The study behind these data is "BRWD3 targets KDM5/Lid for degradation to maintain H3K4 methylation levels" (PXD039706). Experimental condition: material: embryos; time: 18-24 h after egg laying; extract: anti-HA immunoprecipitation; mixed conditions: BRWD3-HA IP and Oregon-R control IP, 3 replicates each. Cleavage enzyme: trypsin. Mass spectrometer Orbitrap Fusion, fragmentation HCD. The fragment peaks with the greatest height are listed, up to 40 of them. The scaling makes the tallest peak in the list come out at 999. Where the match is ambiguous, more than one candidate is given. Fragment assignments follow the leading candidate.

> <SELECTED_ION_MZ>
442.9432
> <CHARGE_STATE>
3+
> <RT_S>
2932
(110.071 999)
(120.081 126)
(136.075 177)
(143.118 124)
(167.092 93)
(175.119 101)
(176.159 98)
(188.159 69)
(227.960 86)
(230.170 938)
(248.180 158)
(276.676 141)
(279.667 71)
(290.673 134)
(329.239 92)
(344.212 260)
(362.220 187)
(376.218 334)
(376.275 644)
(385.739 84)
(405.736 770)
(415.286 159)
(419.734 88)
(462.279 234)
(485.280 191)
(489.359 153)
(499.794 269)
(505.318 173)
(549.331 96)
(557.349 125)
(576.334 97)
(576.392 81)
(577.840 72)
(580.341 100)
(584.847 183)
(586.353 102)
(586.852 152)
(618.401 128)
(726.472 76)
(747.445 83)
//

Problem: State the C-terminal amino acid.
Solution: Lysine, i.e. K.

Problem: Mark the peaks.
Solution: {"y1": 376.28, "y2": 489.36, "y3": 576.39, "y4^2": 385.74, "y6^2": 499.79, "b1": 329.24, "b3": 557.35, "b4^2": 376.22, "b5^2": 419.73, "H immonium": 110.07, "cleaved tag": 230.17}

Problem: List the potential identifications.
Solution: {"(tmt)-VLDH(cam)SLK(tmt)": "probable"}